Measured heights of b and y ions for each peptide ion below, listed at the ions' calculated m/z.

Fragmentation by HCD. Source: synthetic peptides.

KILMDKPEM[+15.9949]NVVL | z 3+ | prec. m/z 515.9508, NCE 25
m/z: 132.102; I: 50; assignment: y1
m/z: 231.170; I: 13; assignment: y2
m/z: 242.186; I: 3; assignment: b2
m/z: 355.270; I: 7; assignment: b3
m/z: 486.311; I: 6; assignment: b4
m/z: 551.785; I: 5; assignment: b9++
m/z: 601.338; I: 10; assignment: b5
m/z: 608.807; I: 55; assignment: b10++
m/z: 658.341; I: 100; assignment: b11++
m/z: 707.875; I: 57; assignment: b12++
m/z: 729.433; I: 2; assignment: b6

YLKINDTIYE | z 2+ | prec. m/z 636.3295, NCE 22
m/z: 148.060; I: 16; assignment: y1
m/z: 277.155; I: 7; assignment: b2
m/z: 311.124; I: 100; assignment: y2
m/z: 374.205; I: 1; assignment: b6++
m/z: 405.250; I: 2; assignment: b3
m/z: 424.208; I: 2; assignment: y3
m/z: 424.729; I: 3; assignment: b7++
m/z: 481.271; I: 5; assignment: b8++
m/z: 498.256; I: 1; assignment: y8++
m/z: 518.334; I: 2; assignment: b4
m/z: 525.255; I: 1; assignment: y4
m/z: 554.798; I: 1; assignment: y9++
m/z: 562.803; I: 7; assignment: b9++
m/z: 632.377; I: 2; assignment: b5
m/z: 640.282; I: 1; assignment: y5
m/z: 747.404; I: 2; assignment: b6
m/z: 754.325; I: 1; assignment: y6
m/z: 848.451; I: 7; assignment: b7
m/z: 867.409; I: 1; assignment: y7
m/z: 961.535; I: 42; assignment: b8
m/z: 995.504; I: 6; assignment: y8
m/z: 1108.589; I: 1; assignment: y9
m/z: 1124.599; I: 6; assignment: b9

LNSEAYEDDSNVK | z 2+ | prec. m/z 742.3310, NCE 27
m/z: 147.113; I: 11; assignment: y1
m/z: 228.134; I: 100; assignment: b2
m/z: 246.181; I: 7; assignment: y2
m/z: 315.166; I: 47; assignment: b3
m/z: 360.224; I: 6; assignment: y3
m/z: 447.256; I: 24; assignment: y4
m/z: 485.212; I: 5; assignment: y8++
m/z: 515.246; I: 13; assignment: b5
m/z: 562.283; I: 19; assignment: y5
m/z: 585.251; I: 3; assignment: y10++
m/z: 628.768; I: 4; assignment: y11++
m/z: 677.310; I: 42; assignment: y6
m/z: 678.309; I: 22; assignment: b6
m/z: 806.353; I: 81; assignment: y7
m/z: 969.416; I: 94; assignment: y8
m/z: 1040.453; I: 86; assignment: y9
m/z: 1169.496; I: 21; assignment: y10
m/z: 1256.528; I: 55; assignment: y11
m/z: 1370.571; I: 6; assignment: y12